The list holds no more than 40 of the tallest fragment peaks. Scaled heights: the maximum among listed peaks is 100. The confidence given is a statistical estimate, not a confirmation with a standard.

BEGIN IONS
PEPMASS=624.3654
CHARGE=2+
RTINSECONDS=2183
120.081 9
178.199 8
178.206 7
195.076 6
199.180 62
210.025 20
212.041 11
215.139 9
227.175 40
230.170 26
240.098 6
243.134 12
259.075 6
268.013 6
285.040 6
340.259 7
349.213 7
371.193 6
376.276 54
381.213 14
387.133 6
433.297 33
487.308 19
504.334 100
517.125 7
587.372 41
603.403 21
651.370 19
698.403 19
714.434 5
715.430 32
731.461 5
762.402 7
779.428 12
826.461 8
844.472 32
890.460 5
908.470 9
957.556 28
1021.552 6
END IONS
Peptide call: LILEQM(ox)QK(tmt)
Confidence: 99%
Calculated monoisotopic mass: 1246.7158 Da; Precursor mass error: +0.4 ppm; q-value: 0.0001; Taxon: Mus musculus; Observed mass: 1246.716 Da
What each peak is: 504.334 = y2 | 199.180 = a2 | 376.276 = y1 | 587.372 = y3-CH4SO | 227.175 = b2 | 844.472 = y5-CH4SO | 715.430 = y4-CH4SO | 957.556 = y6-CH4SO | 230.170 = whole tag | 651.370 = y3 | 487.308 = y2-NH3 | 779.428 = y4 | 243.134 = int(LE) | 908.470 = y5 | 215.139 = int(LE-CO) | 340.259 = b3 | 762.402 = y4-NH3 | 371.193 = int(LEQ) | 1021.552 = y6 | 890.460 = y5-H2O

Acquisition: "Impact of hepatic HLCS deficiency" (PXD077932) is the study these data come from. Species: Mus musculus. Sample details: run type: fraction series; material: liver; genotype: Hlcs floxed; time: 24 h fasted; tmt mix: eGFP-injected control and iCre-injected Hlcs liver knockout; fraction: 15. enzyme=trypsin. Fragmentation by HCD; spectra measured on Orbitrap Fusion Lumos.